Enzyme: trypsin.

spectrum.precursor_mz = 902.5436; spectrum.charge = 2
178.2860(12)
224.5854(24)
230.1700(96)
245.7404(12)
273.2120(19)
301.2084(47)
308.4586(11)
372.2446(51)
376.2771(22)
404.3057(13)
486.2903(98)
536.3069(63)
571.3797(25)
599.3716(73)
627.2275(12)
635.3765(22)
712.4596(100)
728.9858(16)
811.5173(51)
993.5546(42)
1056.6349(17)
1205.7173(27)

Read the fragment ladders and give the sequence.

For precursor m/z 902.5436 and charge 2+: neutral mass 1803.073 Da.

y series, read from the C-terminus, starting from water plus a proton (19.018):
y1 376.2771: +357.2593 = K(+229.16)
y2 536.3069: +160.0298 = C(+57.02)
y3 635.3765: +99.0696 = V
y(n) 993.5546: +358.1781 = a gap (residues unknown)
y(n) 1205.7173: +212.1627 = a gap that could be L/I + V
The whole peptide (MH+) lies 598.36 above the last y ion, matching a gap (residues unknown)

b ladder as read from the N-terminus, with a proton (1.007) as the base:
b1 301.2084: +300.2011 = A with the terminal +229.16
b2 372.2446: +71.0362 = A
b3 486.2903: +114.0457 = N
b4 599.3716: +113.0813 = L/I
b5 712.4596: +113.0880 = L/I
b6 811.5173: +99.0577 = V
b(n) 1056.6349: +245.1176 = a gap (residues unknown)

From b 1056.6349, y 635.3765 and the neutral mass: 113.08 = L/I

Reading, N- to C-terminus: [+229.1629]-AANLLV[245.1176 Da]LVC[+57.0215]K[+229.1629] (unresolved stretches are given as masses). L = Leu or Ile.

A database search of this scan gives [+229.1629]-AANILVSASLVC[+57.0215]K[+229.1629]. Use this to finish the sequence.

245.1176: SAS, 245.101 by calculation
Its calculated mass is 1803.069 Da, and the precursor gives 1803.073.

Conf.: very high
Fragment matches: 376.2771: y1, 536.3069: y2, 635.3765: y3, 993.5546: y7, 1205.7173: y9, 301.2084: b1, 372.2446: b2, 486.2903: b3, 599.3716: b4, 712.4596: b5, 811.5173: b6, 1056.6349: b9, 273.2120: a1, 571.3797: a4, 230.1700: cleaved tag